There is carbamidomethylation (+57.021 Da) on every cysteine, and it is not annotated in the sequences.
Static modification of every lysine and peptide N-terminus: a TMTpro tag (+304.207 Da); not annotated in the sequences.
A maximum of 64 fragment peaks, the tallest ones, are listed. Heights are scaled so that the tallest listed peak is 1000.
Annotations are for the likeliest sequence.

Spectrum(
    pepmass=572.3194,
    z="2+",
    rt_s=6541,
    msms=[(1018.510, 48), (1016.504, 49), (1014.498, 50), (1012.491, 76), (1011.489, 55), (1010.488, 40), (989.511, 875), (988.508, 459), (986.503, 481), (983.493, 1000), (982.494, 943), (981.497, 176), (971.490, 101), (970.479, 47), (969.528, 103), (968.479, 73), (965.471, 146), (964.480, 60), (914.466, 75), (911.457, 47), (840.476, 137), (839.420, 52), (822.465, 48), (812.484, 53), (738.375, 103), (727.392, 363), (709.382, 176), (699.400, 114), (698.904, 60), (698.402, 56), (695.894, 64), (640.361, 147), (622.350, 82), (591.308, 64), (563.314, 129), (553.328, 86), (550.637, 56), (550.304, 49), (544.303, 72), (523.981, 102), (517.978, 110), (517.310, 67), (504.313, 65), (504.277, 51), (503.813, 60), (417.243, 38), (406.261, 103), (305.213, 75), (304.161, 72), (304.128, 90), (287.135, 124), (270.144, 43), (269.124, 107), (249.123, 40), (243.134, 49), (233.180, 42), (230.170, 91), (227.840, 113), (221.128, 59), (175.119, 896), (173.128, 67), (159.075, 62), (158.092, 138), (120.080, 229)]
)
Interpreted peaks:
y1 +R: 175.119
y2 +E: 304.161
y3 +I: 417.243
y4 +S: 504.277
y5 +S: 591.308
y6 +F: 738.375
b1 +T: 406.261
b2 +F: 553.328
b3 +S: 640.361
b4 +S: 727.392
b5 +I: 840.476
y1-NH3: 158.092
y2-NH3: 287.135
b3-H2O: 622.350
b4-H2O: 709.382
b5-H2O: 822.465
a4: 699.400
a5: 812.484
prec-H2O²⁺: 563.314
imm F: 120.080
whole tag: 305.213
Call: TFSSIER, confident, 99%
Modified residues: only the fixed ones | Formula: C44[13C]7H83N11[15N]2O16 | Monoisotopic mass: 1142.6256 Da | Mass error: -1.2 ppm | Matched intensity: 33% | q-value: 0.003 | Protein match: FACT complex subunit SSRP1 (SSRP1, Q08945) | Protein positions: 402-408 | Protein's organism: Homo sapiens | Peptide ends: one end was not made by the enzyme | Stretches of unproven order: none

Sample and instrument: The sample was sourced from Homo sapiens. Sample conditions: method: TMTpro 18-plex, Orbitrap HCD MS2. Digestion protease: trypsin. MS2 fragmentation method: HCD.